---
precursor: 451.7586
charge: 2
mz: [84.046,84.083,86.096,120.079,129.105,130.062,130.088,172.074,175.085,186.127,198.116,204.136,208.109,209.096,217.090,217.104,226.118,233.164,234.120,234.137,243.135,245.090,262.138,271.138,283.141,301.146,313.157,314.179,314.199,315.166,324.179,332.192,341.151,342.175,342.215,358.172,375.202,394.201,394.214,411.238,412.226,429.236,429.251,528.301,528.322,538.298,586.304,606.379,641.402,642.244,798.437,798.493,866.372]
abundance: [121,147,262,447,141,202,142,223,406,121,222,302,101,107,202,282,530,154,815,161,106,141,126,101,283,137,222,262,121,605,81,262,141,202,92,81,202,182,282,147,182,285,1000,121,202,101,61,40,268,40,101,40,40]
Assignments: {"84.046": "immonium Q-NH3", "86.096": "immonium L/I", "120.079": "immonium F", "130.088": "y1-NH3", "186.127": "y2-H2O", "204.136": "y2", "234.120": "a2", "245.090": "b2-NH3", "283.141": "int(PQG)", "315.166": "y3-NH3", "332.192": "y3", "358.172": "b3-NH3", "375.202": "b3", "411.238": "y4-H2O", "412.226": "y4-NH3", "429.251": "y4", "528.322": "y5", "641.402": "y6"}
Peptide matches: {"NFLVPQGK": "confident"}
Mods: none
Matched intensity: 49%
Bonds covered: 5 of 7
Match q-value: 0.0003
Protein match: Large ribosomal subunit protein bL9 (rplI, A6THB4)
Position in protein: 28-35
Protein's organism: Klebsiella pneumoniae
Residues whose order the peaks leave open: N1-F2, G7-K8

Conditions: The origin of the sample is Klebsiella pneumoniae. Phosphoproteomics of bacteria using a phosphopeptide enrichment protocol designed to identify over 1000 phosphopeptides from a single bacterial sample, used to define serine/threonine phosphorylation motifs. The proteins had been digested by trypsin. Acquisition instrument: TripleTOF 5600.